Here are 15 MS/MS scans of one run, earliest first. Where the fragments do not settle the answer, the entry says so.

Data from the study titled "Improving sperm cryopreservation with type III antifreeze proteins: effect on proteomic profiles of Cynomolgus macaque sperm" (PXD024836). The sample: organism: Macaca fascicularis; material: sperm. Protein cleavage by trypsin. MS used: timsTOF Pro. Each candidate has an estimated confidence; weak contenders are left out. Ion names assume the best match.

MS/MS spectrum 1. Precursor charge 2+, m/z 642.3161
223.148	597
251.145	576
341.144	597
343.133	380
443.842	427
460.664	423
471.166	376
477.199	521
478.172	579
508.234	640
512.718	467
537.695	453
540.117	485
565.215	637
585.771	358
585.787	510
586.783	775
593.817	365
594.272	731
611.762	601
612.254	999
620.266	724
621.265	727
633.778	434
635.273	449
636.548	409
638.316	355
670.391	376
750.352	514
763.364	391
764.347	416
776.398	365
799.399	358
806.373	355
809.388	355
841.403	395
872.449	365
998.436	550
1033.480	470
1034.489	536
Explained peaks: 1034.489 y8 iso1, 585.787 y9^2, 1033.480 y8, 776.398 y6
Call: LHEQLEVC[+57.0215]QK
Reliability: 0.55
Other contenders: another sequence or form - 0.45

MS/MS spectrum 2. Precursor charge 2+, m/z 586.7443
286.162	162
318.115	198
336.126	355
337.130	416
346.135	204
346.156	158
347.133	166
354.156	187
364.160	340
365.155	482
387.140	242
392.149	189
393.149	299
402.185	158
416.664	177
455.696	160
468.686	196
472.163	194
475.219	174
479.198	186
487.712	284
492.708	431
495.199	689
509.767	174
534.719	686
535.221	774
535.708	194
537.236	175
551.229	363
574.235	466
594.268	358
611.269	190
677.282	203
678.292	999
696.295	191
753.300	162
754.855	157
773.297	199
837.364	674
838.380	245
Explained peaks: 678.292 b6, 495.199 y4, 837.364 y7, 365.155 a4, 594.268 y5, 336.126 b3, 364.160 y3, 393.149 b4, 487.712 y8^2, 318.115 b3-H2O, 479.198 y8-NH3^2, 347.133 y3-NH3
Call: S[-18.0106]EHGWVMC[+57.0215]GK
Reliability: 0.50
Other contenders: SE[-18.0106]HGWVMC[+57.0215]GK - 0.40

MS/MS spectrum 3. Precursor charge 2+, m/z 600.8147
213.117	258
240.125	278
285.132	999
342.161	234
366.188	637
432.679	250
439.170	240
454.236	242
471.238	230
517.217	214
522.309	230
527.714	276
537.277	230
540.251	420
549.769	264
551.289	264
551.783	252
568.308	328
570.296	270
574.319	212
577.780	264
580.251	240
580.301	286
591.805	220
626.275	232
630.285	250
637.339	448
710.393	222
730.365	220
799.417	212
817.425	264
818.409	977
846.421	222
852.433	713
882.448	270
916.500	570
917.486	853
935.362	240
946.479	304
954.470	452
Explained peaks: 285.132 b2, 852.433 b8, 366.188 b3-H2O, 916.500 y9, 637.339 b6, 568.308 b5, 817.425 y8, 591.805 p-H2O^2, 799.417 y8-H2O
Call: HFVALS[-18.0106]TNTTK
Reliability: 0.20
Other contenders: HFVALST[-18.0106]NTTK - 0.10; another sequence or form - 0.70

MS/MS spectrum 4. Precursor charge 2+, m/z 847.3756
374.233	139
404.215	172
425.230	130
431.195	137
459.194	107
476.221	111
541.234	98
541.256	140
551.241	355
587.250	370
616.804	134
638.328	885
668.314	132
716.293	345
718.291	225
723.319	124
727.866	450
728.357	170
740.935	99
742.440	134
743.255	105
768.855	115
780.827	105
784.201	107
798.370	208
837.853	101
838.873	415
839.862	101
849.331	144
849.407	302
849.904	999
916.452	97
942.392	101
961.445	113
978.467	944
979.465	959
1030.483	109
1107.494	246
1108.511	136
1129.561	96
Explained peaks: 979.465 y8 iso1, 978.467 y8, 638.328 y5, 838.873 p-NH3^2, 587.250 b6, 716.293 b7, 961.445 y8-NH3, 459.194 b5, 942.392 b9, 541.234 int(WQEP)
Call: ASGGWQEPENPHTQR
Reliability: 0.85
Other contenders: another sequence or form - 0.15
Share of listed intensity explained: 44%; Cleavages seen: 5 of 14

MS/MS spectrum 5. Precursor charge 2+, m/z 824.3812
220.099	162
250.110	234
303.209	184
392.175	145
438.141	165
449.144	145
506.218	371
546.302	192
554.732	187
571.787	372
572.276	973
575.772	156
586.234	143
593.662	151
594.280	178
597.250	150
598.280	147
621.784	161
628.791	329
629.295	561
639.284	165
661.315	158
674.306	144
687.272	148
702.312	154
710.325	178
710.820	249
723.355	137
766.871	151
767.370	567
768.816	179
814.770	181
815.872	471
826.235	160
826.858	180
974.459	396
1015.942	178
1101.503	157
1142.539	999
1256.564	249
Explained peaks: 1142.539 y10, 815.872 p-NH3^2, 974.459 y8, 571.787 y10^2, 506.218 b4, 628.791 y11^2, 710.820 y12^2 iso1, 1256.564 y11, 546.302 y4, 303.209 y2, 710.325 y12^2, 661.315 y5, 766.871 y13^2, 597.250 int(PAGQQD), 392.175 b3, 674.306 b6, 586.234 b5-NH3
Call: DLYNPAGQQDQDRK
Reliability: 0.99
Other contenders: n/a
Share of listed intensity explained: 47%; Cleavages seen: 8 of 13

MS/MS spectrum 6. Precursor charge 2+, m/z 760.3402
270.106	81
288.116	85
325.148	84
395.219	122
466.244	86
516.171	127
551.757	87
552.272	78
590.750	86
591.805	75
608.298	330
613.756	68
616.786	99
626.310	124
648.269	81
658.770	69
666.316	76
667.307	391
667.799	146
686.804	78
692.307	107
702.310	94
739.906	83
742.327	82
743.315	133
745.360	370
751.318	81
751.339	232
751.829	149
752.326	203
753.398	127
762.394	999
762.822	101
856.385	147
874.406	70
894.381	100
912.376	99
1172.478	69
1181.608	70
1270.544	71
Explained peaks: 667.307 y12^2, 745.360 y7, 608.298 y6, 751.339 p-H2O^2, 752.326 p-NH3^2 iso1, 751.829 p-NH3^2, 856.385 y8-NH3, 516.171 b5-H2O, 395.219 y3, 912.376 b8, 616.786 y11^2, 288.116 b3, 270.106 b3-H2O
Call: GETMDLQHGSS[-18.0106]FTK
Reliability: 0.15
Other contenders: GETMDLQHGS[-18.0106]SFTK - 0.15; GETMDLQHGSSFT[-18.0106]K - 0.10; another sequence or form - 0.60

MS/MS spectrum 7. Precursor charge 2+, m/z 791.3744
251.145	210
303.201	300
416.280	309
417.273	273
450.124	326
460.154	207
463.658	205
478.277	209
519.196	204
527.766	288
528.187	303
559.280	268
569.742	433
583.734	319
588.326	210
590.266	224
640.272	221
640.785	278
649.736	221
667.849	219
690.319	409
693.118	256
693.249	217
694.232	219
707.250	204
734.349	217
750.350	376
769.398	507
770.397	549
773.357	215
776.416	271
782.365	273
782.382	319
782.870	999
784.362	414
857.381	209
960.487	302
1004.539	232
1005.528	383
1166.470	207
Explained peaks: 782.870 p-NH3^2, 450.124 b4, 583.734 b10^2, 782.382 p-H2O^2, 416.280 y4, 303.201 y3, 1004.539 y9, 640.272 b11^2, 667.849 y12^2, 693.249 b6, 1166.470 b10
Call: C[+57.0215]SSDKDTC[+57.0215]VLLVGK
Reliability: 0.80
Other contenders: another sequence or form - 0.20

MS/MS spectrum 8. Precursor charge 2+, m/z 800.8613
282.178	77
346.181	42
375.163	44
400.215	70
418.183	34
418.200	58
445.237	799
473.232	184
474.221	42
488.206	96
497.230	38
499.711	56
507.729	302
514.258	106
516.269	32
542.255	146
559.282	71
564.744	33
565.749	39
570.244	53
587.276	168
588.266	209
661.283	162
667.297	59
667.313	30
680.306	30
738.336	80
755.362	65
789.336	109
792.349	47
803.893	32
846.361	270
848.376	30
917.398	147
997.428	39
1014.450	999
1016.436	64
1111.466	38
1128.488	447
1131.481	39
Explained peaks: 1014.450 y9, 445.237 a4, 1128.488 y10, 507.729 y9^2, 846.361 y7, 473.232 b4, 587.276 b5, 661.283 y5, 917.398 y8, 789.336 y6, 488.206 int(D[-18.0106]LYN), 738.336 b7-NH3, 282.178 a3, 559.282 a5, 755.362 b7, 667.297 b6-NH3, 418.200 y3, 570.244 b5-NH3, 792.349 p-NH3^2, 375.163 int(YNP), 997.428 y9-NH3, 1111.466 y10-NH3, 564.744 y10^2
Call: VD[-18.0106]LYNPAGQQDQDR
Reliability: 0.85
Other contenders: another sequence or form - 0.15
Share of listed intensity explained: 81%; Cleavages seen: 7 of 13

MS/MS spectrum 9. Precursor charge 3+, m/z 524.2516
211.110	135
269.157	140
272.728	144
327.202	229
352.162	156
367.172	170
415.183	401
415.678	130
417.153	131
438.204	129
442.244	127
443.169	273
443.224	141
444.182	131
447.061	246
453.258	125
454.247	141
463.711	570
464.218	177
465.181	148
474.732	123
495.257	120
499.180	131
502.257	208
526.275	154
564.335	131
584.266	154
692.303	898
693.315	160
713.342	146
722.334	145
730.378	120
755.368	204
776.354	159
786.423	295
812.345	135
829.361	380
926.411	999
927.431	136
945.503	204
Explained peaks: 926.411 y7, 692.303 y5, 463.711 y7^2, 415.183 y6^2, 829.361 y6, 584.266 b9^2
Call: FPWTLPHC[+57.0215]QQTR
Reliability: 0.80
Other contenders: another sequence or form - 0.20

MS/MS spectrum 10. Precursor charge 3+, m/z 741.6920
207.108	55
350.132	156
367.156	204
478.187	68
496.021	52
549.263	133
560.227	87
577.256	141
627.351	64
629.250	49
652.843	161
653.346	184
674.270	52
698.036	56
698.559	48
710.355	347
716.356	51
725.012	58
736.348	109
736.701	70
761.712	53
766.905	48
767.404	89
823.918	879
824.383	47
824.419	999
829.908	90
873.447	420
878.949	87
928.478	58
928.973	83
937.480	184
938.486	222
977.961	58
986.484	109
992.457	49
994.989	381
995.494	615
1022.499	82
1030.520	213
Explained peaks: 824.419 y13^2 iso1, 823.918 y13^2, 995.494 y16^2 iso1, 873.447 y14^2, 994.989 y16^2, 710.355 y11^2, 1030.520 y17^2, 937.480 y15^2, 653.346 y10^2 iso1, 652.843 y10^2, 350.132 b3, 577.256 b5, 549.263 a5, 986.484 y16-NH3^2, 560.227 b5-NH3, 928.973 y15-NH3^2, 478.187 b4, 627.351 y5, 928.478 y15-H2O^2, 207.108 a2, 674.270 b6-NH3
Call: YADQVNIDYLMNRPQNLR
Reliability: 0.99
Other contenders: n/a
Share of listed intensity explained: 78%; Cleavages seen: 8 of 17

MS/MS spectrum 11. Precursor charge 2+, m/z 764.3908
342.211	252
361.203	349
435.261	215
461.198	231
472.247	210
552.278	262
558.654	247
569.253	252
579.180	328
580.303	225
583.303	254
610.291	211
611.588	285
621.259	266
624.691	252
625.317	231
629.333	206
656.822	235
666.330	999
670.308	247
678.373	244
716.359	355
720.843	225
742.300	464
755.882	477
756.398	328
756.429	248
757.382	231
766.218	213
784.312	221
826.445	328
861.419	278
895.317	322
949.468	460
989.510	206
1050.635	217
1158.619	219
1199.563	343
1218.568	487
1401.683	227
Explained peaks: 755.882 p-NH3^2, 949.468 b8, 361.203 y3, 1199.563 y10, 678.373 y6, 625.317 b11-NH3^2
Call: KTVMENFVAFVDK
Reliability: 0.35
Other contenders: another sequence or form - 0.65

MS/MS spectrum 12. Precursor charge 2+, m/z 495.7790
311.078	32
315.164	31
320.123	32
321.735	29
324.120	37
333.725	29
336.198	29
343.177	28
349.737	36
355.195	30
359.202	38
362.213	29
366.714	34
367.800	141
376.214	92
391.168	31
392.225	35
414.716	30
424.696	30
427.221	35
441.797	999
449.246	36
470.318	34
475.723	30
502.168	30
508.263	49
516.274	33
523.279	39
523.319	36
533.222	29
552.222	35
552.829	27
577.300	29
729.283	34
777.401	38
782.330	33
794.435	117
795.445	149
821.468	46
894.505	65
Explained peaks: 794.435 y7, 376.214 y3, 523.279 y4, 777.401 y7-NH3, 355.195 b4
Call: PVASLFTQK
Reliability: 0.60
Other contenders: another sequence or form - 0.40

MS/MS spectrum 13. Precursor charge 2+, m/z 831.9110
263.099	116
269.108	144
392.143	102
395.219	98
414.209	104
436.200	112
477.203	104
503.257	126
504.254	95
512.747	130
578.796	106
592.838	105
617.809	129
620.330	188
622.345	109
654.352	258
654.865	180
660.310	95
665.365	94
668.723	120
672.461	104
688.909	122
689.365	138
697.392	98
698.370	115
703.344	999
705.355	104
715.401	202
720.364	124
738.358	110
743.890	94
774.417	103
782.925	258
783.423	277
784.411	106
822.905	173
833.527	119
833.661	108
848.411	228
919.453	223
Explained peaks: 703.344 y13^2, 783.423 p-H3PO4^2 iso1, 782.925 p-H3PO4^2, 654.352 y13-H3PO4^2, 715.401 y7, 620.330 b7-H3PO4, 822.905 p-H2O^2, 503.257 y5, 698.370 y7-NH3, 738.358 y14-NH3^2, 697.392 y7-H2O
Call: IGSPPS[+79.9663]VVMLVGSSPR
Reliability: 0.55
Other contenders: another sequence or form - 0.45

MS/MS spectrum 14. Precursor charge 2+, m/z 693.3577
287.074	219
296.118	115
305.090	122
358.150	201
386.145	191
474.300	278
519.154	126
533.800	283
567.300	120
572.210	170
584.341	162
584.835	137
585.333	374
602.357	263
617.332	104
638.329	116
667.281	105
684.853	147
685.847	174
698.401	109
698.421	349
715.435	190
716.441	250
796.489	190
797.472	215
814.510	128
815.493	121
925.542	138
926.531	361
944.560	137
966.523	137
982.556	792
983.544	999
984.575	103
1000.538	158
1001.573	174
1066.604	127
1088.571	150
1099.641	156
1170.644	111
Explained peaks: 982.556 y9, 585.333 y5-NH3, 698.421 y6-NH3, 474.300 y4, 602.357 y5, 386.145 b4-H2O, 572.210 b6, 684.853 p-NH3^2, 925.542 y8, 584.835 y11^2, 814.510 y7, 305.090 b3
Call: GC[+57.0215]SVGE[-18.0106]VLQSVLR
Reliability: 0.90
Other contenders: n/a
Share of listed intensity explained: 36%; Cleavages seen: 7 of 12

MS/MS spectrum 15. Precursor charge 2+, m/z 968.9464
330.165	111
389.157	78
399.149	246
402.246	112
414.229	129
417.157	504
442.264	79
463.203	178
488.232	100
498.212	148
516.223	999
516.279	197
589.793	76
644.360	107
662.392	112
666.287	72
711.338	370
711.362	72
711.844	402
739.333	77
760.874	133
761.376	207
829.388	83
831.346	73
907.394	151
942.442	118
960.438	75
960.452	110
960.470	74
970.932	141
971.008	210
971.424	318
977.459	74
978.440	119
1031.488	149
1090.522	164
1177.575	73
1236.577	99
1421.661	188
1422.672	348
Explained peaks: 516.223 b5, 417.157 b4, 711.844 y12^2 iso1, 711.338 y12^2, 399.149 b4-H2O, 761.376 y13^2 iso1, 516.279 int(PFSIA), 1421.661 y12, 463.203 y3, 1090.522 y9, 1031.488 b10, 498.212 b5-H2O, 760.874 y13^2, 942.442 b9-H2O, 330.165 int(TEV), 488.232 a5, 960.438 p-NH3^2, 960.470 b9
Call: DATEVPFSIATDNLQC[+57.0215]R
Reliability: 0.90
Other contenders: n/a
Share of listed intensity explained: 62%; Cleavages seen: 6 of 16